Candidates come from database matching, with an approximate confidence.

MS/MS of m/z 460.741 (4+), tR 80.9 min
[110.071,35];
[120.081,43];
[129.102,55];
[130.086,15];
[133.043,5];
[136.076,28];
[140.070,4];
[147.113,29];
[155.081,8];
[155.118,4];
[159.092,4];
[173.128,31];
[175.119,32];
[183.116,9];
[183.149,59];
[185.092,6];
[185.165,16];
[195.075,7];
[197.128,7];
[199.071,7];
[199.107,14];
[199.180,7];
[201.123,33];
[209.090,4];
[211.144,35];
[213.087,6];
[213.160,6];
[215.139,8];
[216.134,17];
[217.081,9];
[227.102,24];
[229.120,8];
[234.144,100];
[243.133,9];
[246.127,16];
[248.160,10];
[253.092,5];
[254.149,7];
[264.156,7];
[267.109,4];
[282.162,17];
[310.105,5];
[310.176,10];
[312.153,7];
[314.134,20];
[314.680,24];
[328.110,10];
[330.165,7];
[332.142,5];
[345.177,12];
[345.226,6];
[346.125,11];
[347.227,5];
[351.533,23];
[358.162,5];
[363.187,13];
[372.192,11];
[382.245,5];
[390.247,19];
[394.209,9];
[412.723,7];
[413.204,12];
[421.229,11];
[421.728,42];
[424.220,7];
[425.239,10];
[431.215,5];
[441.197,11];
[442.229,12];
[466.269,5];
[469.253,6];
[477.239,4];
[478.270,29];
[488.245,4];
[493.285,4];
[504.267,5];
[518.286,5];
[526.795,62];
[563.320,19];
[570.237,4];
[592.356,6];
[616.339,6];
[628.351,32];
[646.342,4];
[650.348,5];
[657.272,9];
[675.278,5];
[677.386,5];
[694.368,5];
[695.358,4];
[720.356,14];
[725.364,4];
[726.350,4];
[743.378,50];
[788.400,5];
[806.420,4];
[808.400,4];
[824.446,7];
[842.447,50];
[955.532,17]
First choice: ETN[Deamidated]LESLPLVDTHSKR (prob. 98%)
Mods: deamidation on N3
Formula: C78H130N22O29
Calculated mass: 1838.9374 Da
Bond coverage: 10 of 15
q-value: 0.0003
From protein: Vimentin (Vim, P20152)
Organism: Mus musculus
Observed mass: 1838.935 Da
Order not shown by the fragments: E1-N3, L4-S6, S14-K15
Peak labels: 175.119 is y1, 390.247 is y3, 264.156 is y4^2, 628.351 is y5, 314.680 is y5^2, 743.378 is y6, 372.192 is y6^2, 842.447 is y7, 421.728 is y7^2, 955.532 is y8, 478.270 is y8^2, 526.795 is y9^2, 351.533 is y9^3, 346.125 is b3, 675.278 is b6, 725.364 is y6-18, 726.350 is y6-17, 363.187 is y6-18^2, 412.723 is y7-18^2, 518.286 is y9-17^2, 213.087 is b2-18, 328.110 is b3-18, 441.197 is b4-18, 570.237 is b5-18, 657.272 is b6-18, 312.153 is internal TN[Deamidated]L-18, 330.165 is internal TN[Deamidated]L, 358.162 is internal N[Deamidated]LE, 425.239 is internal PLVD, 110.071 is imm H

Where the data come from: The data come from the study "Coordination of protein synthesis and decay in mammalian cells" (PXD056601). The sample comes from Mus musculus. The protease here was trypsin. How were the spectra acquired? On Orbitrap Exploris 480, using HCD.